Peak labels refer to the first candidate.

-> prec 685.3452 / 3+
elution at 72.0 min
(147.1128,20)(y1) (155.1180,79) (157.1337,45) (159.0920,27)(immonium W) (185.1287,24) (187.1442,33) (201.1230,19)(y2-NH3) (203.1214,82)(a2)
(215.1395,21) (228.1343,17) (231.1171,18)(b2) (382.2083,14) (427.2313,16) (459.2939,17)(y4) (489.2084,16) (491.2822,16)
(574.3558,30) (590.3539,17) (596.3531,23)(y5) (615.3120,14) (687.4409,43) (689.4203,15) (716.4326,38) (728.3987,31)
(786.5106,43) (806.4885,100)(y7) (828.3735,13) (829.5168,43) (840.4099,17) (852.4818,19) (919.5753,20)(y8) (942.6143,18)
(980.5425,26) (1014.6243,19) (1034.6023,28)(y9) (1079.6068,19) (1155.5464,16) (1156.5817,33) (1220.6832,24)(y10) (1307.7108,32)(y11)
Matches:
  VMGTDGWSWDIPLHLQAK (0.99)
PTMs: none | Molecular formula: C94H140N24O26S | Precursor error: +2.3 ppm | Matched intensity: 36%

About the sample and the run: The sample was obtained from Maribacter sp. MAR_2009_72. Conditions of this sample: strain: MAR_2009_72 (DSM 29384); material: cells; medium: HaHa_100V with 0.3 g/L casamino acids; treatment: galactose; dose: 2 g/L; time: harvest at OD600 0.25. The protein sample was treated with trypsin for digestion. Acquisition: HCD on Q Exactive HF.